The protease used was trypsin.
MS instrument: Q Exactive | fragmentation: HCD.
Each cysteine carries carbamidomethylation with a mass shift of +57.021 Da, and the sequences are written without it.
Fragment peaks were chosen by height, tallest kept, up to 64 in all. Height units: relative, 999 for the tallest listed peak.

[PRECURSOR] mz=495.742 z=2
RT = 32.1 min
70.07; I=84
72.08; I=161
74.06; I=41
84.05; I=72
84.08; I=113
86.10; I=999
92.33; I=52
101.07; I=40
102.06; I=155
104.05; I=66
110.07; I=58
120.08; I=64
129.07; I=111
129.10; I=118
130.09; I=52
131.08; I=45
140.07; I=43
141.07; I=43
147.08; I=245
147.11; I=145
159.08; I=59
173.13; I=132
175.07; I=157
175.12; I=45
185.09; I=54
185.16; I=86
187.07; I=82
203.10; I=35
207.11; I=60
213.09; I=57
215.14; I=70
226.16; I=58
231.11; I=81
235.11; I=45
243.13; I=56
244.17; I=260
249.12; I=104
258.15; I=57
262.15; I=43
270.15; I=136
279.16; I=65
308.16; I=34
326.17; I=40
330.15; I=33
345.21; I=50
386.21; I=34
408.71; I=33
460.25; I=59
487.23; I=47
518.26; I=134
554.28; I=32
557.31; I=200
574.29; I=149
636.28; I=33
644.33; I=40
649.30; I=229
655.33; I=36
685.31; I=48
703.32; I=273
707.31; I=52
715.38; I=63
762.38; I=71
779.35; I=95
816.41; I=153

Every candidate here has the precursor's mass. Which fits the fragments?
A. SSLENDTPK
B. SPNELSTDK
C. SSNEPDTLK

SSLENDTPK, choice A. b and y ions matched to peaks: 8 for A, 2 for B and 4 for C.

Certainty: 0.99
Ions assigned: 70.07 immonium P, 74.06 immonium T, 84.05 immonium E-H2O, 84.08 immonium K-NH3, 86.10 immonium L/I, 102.06 immonium E, 129.10 y1-H2O, 130.09 y1-NH3, 147.08 a2, 147.11 y1, 175.07 b2, 215.14 int LE-CO, 226.16 y2-H2O, 243.13 int LE, 244.17 y2, 270.15 b3-H2O, 345.21 y3, 408.71 y7++, 487.23 prec-NH3++, 574.29 y5, 685.31 y6-H2O, 703.32 y6, 816.41 y7